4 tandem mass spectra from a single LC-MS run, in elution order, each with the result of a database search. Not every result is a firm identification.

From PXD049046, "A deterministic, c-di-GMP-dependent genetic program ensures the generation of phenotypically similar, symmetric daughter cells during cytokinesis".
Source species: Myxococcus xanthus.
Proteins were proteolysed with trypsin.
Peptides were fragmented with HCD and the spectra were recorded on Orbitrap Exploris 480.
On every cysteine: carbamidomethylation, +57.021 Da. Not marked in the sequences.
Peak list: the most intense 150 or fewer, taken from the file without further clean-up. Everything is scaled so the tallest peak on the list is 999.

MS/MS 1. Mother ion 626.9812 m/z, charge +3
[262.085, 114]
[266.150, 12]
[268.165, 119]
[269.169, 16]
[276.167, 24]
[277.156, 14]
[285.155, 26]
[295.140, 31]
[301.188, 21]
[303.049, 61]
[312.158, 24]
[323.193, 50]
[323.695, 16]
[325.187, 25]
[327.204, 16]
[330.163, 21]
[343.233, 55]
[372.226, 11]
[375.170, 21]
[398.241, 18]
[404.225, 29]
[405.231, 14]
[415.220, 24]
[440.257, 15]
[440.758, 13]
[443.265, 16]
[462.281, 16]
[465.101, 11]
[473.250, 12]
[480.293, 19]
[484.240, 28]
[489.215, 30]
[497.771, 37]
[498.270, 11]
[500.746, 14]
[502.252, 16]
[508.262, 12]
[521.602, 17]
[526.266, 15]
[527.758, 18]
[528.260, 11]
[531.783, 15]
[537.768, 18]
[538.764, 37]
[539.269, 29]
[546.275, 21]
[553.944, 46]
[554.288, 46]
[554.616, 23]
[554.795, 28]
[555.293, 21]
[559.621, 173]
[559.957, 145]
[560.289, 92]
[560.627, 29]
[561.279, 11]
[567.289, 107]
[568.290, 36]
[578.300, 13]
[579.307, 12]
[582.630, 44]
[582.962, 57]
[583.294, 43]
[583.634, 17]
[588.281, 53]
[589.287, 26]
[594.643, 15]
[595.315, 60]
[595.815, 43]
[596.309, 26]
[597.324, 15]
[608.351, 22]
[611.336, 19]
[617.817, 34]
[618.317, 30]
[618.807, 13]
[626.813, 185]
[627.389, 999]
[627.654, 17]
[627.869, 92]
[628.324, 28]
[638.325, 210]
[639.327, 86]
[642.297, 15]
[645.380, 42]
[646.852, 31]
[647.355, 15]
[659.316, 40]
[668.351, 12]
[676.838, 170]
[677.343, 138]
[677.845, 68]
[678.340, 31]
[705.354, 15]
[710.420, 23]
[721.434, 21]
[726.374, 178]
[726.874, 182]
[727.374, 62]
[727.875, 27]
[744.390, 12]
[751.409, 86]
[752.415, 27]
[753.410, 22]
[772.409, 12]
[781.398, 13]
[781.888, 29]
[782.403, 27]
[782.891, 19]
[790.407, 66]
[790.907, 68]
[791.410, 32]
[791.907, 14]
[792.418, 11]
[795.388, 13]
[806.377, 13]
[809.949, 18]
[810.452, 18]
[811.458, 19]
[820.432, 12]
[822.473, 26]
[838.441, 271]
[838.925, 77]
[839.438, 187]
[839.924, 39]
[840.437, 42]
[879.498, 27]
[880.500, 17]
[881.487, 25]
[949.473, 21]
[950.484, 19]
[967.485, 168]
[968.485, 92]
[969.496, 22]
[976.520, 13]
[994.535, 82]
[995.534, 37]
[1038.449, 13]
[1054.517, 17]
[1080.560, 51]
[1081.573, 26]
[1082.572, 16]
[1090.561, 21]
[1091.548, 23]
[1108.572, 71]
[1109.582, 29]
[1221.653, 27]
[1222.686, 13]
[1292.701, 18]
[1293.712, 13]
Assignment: GGSPQVYIMNADGTGVRR selected as M+1
Match confidence: probable, 90%
Other contenders: none close
Elemental formula: C78H128N26O26S | Bonds covered: 8 of 17 | Stretches of unproven order: G1-S3, N10-D12, G13-R18
Marked peaks: 726.874 y13++ isotope, 726.374 y13++, 559.621 y15+++, 676.838 y12++, 559.957 y15+++ isotope, 677.343 y12++ isotope, 560.289 y15+++ 2nd isotope, 838.925 y15++, 677.845 y12++ 2nd isotope, 790.907 y14++ isotope, 790.407 y14++, 727.374 y13++ 2nd isotope, 595.315 y11++, 323.193 y6++, 595.815 y11++ isotope, 645.380 y6+, 538.764 y10++, 791.410 y14++ 2nd isotope, 560.627 y15+++ 3rd isotope, 781.888 y14-NH3++, 539.269 y10++ isotope, 727.875 y13++ 3rd isotope, 323.695 y6++ isotope, 526.266 b6+, 791.907 y14++ 3rd isotope, 781.398 y14-H2O++, 508.262 b6-H2O+, 473.250 y9++, 498.270 a6+

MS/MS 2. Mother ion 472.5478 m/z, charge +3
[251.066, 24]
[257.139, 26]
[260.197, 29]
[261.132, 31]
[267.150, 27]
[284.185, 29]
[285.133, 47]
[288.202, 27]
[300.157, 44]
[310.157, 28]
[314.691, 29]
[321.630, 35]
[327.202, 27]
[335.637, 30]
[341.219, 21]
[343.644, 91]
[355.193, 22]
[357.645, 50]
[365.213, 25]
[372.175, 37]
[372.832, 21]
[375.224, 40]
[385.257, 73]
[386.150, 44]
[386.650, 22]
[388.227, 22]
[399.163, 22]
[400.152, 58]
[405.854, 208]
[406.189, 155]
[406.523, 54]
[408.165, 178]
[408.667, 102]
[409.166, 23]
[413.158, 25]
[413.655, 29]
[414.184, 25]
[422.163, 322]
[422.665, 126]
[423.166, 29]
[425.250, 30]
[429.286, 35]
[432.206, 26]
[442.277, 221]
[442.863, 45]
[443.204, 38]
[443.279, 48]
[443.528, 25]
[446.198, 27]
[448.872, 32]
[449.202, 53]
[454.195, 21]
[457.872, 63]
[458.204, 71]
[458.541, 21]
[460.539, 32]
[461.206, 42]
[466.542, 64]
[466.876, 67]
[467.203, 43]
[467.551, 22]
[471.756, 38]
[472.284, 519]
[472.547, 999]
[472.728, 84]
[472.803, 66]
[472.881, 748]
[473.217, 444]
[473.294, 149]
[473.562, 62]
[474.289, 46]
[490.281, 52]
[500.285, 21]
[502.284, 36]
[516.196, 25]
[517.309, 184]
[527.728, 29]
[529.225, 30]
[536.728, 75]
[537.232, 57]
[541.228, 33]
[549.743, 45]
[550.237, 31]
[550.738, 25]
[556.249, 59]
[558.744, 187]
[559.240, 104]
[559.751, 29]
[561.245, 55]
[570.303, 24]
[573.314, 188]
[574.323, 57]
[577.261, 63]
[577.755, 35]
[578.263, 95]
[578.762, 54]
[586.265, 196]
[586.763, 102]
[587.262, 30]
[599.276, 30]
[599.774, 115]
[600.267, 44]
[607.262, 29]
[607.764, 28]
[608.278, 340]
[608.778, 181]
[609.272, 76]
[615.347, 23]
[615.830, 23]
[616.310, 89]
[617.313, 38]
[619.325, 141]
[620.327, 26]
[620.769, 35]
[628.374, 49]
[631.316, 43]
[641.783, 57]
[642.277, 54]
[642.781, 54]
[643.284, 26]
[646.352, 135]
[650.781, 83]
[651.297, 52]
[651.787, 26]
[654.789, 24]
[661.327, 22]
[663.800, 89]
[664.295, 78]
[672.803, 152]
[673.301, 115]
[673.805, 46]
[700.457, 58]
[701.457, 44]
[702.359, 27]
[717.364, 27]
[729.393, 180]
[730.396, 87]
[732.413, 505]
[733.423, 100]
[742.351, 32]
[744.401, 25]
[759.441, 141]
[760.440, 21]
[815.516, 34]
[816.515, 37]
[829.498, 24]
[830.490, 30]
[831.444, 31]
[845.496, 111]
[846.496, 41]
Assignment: AEVFQTEMGPLR and a calcium ion in place of two protons (+37.947 Da), position not fixed by the fragments
Match confidence: probable, 90%
Other contenders: none close
From protein: diguanylate cyclase (MXAN_3705, Q1D632)
Marked peaks: 472.547 p+++, 472.881 p+++ isotope, 473.217 p+++ 2nd isotope, 608.278 y10++, 442.277 y4+, 405.854 y10+++, 573.314 y5+, 558.744 y9++, 608.778 y10++ isotope, 406.189 y10+++ isotope, 672.803 y11++, 673.301 y11++ isotope, 599.774 y10-NH3++, 663.800 y11-H2O++, 664.295 y11-H2O++ isotope, 385.257 y3+, 466.876 p-NH3+++, 466.542 p-H2O+++, 406.523 y10+++ 2nd isotope, 449.202 y11+++ isotope, 443.279 y4+ isotope, 673.805 y11++ 2nd isotope, 549.743 y9-H2O++, 300.157 b3+, 448.872 y11+++, 550.237 y9-NH3++, 599.276 y10-H2O++, 425.250 y4-NH3+, 288.202 y2+, 550.738 y9-NH3++ isotope, 372.832 y9+++

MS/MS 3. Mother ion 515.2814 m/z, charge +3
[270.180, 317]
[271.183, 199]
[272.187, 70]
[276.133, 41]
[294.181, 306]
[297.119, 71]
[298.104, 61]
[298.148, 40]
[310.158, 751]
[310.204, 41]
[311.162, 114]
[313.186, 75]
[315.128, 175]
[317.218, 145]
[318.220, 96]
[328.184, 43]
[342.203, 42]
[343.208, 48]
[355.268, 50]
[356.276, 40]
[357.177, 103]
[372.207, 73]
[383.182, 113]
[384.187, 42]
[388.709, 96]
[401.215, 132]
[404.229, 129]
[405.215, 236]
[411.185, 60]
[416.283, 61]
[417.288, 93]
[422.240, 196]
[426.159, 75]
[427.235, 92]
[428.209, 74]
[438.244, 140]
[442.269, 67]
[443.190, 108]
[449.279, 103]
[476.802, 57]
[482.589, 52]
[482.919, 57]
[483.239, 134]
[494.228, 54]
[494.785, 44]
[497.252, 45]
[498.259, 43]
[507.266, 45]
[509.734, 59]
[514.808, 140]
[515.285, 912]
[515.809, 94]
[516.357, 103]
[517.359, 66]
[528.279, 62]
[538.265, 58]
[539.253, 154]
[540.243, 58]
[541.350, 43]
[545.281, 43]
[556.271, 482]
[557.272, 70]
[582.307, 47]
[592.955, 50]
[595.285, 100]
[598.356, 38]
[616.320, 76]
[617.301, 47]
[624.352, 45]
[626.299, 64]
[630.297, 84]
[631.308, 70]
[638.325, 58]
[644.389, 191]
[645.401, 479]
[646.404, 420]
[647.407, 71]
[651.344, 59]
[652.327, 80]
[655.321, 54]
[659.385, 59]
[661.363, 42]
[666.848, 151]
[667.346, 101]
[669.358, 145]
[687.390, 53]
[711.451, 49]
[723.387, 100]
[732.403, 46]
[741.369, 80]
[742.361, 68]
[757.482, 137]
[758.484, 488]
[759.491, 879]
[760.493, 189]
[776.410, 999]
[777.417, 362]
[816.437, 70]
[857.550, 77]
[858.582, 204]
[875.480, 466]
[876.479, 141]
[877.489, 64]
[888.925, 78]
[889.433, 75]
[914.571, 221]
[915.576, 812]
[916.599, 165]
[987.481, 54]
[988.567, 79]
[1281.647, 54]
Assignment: IQANELVK(+226.08)QFK
Match confidence: probable, 90%
Other contenders: none close
Elemental formula: C70H114N18O19S | Bonds covered: 7 of 10 | Stretches of unproven order: I1-A3, F10-K11
Marked peaks: 776.410 y4+, 515.285 p+++, 556.271 b5+, 875.480 y5+, 777.417 y4+ isotope, 294.181 y2+, 405.215 y3-NH3+, 422.240 y3+, 315.128 ANE internal, 669.358 b6+, 876.479 y5+ isotope, 438.244 y5++, 404.229 y3-H2O+, 443.190 QANE internal, 357.177 NEL internal, 388.709 y4++, 427.235 b4+, 652.327 b6-NH3+, 988.567 y6+, 616.320 y8++, 313.186 b3+, 297.119 ANE-H2O internal, 557.272 b5+ isotope, 877.489 y5+ 2nd isotope, 528.279 a5+, 651.344 b6-H2O+, 538.265 b5-H2O+, 582.307 VK(+226.08)Q internal, 494.785 y6++, 342.203 ELV internal

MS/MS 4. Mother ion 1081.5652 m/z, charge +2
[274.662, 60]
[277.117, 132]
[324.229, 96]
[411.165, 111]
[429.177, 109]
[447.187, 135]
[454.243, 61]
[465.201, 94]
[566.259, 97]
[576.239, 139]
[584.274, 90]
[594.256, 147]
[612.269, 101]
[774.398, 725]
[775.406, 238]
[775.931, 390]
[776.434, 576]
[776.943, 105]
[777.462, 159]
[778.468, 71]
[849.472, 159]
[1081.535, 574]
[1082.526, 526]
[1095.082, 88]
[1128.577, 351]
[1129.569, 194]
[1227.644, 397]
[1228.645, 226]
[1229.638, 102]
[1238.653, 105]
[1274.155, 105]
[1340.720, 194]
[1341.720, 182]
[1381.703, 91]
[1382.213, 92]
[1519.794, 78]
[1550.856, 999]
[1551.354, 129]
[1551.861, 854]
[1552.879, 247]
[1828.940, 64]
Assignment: EFTSFPLIVK(+226.08)PVAEGSSK
Match confidence: uncertain, 40%
Other contenders: something else [uncertain, 60%]
Marked peaks: 1550.856 y13+, 1551.861 y13+ isotope, 774.398 y8+, 776.434 y13++ isotope, 1227.644 y10+, 775.931 y13++, 1128.577 y9+, 775.406 y8+ isotope, 1228.645 y10+ isotope, 1340.720 y11+, 1341.720 y11+ isotope, 849.472 y14++, 594.256 b5-H2O+, 447.187 b4-H2O+, 277.117 b2+, 1229.638 y10+ 2nd isotope, 612.269 b5+, 324.229 PLI internal, 465.201 b4+, 584.274 a5+